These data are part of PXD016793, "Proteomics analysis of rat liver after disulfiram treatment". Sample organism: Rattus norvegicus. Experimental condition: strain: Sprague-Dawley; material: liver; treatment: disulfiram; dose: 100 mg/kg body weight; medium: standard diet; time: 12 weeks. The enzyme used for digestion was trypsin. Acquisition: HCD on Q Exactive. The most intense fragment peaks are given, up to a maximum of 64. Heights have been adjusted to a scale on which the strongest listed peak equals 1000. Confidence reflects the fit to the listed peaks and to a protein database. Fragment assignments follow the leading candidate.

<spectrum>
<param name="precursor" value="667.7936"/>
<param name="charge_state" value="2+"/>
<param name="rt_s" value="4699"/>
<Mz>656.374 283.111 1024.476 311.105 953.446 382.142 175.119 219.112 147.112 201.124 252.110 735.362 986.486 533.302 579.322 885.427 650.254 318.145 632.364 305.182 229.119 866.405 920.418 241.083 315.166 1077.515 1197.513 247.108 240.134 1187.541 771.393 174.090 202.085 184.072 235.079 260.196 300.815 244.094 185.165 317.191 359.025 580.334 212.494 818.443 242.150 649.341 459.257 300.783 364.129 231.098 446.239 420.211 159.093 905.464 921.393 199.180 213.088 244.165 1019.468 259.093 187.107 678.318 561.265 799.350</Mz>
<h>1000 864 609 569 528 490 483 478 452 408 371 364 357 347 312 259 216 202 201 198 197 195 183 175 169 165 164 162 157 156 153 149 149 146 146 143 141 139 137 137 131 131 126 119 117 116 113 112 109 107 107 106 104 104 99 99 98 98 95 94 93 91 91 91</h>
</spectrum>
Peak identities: 147.112 [y1], 247.108 [b2-CH4SO], 260.196 [y2], 283.111 [a2], 311.105 [b2], 318.145 [b3-CH4SO], 364.129 [b3-H2O], 382.142 [b3], 735.362 [y6], 866.405 [y7], 953.446 [y8], 1024.476 [y9], 1187.541 [y10]
Plausible peptides: {"M(+15.99)YASMSDC(+57.02)LIK": "99%"}
Modifications: oxidation on M1 and carbamidomethylation on C8 | Elemental formula: C55H91N13O19S3 | Calculated monoisotopic mass: 1333.5716 Da | Precursor mass error: +0.8 ppm | Matched intensity: 34% | From protein: Mitochondrial glutamate carrier 1 (Slc25a22, A0A0G2K5L2) | Protein positions: 45-55 | Order taken from the database: S6-L9
Probably co-isolated: LSM(+15.99)TNDPLEAAR, 2+, precursor 667.32. Ions: 175.119 [y1], 201.124 [b2], 317.191 [y3], 656.374 [y6], 771.393 [y7], 986.486 [y9]